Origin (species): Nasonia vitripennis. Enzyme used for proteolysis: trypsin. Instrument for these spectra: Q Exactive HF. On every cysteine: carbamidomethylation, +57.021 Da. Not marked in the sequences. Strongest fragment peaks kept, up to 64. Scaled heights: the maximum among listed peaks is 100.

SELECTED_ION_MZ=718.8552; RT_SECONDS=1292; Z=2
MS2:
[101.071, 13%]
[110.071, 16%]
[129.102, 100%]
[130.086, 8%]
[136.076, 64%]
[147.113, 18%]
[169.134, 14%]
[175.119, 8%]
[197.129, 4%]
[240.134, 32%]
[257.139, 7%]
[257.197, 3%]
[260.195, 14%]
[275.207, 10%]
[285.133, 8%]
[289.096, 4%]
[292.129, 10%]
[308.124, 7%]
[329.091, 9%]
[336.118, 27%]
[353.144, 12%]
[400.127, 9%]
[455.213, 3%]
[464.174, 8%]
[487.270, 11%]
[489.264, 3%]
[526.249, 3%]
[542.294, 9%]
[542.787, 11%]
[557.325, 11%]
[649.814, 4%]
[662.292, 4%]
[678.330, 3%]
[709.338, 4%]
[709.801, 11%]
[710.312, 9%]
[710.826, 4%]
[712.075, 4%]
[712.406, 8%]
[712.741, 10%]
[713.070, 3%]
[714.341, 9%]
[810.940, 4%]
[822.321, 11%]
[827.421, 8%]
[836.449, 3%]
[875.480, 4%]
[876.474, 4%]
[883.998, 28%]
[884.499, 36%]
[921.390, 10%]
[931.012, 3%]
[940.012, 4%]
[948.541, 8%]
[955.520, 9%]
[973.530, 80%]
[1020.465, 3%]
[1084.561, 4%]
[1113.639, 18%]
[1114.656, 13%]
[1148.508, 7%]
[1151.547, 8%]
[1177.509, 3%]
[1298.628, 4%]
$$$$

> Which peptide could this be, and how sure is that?
DGYQPTASKNDLK (confidence 99%)

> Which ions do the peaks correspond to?
y1 +K 147.11; y2 +L 260.20; y4 +ND 489.26; y8 876.47; y9 +P 973.53; y9(2+) 487.27; b3 +DGY 336.12; b4 +Q 464.17; b11 1177.51; y1-18 129.10; y1-17 130.09; y9-18 955.52; y10-17 1084.56; y10-18(2+) 542.29; y10-17(2+) 542.79; a3 308.12; imm Q 101.07; imm Y 136.08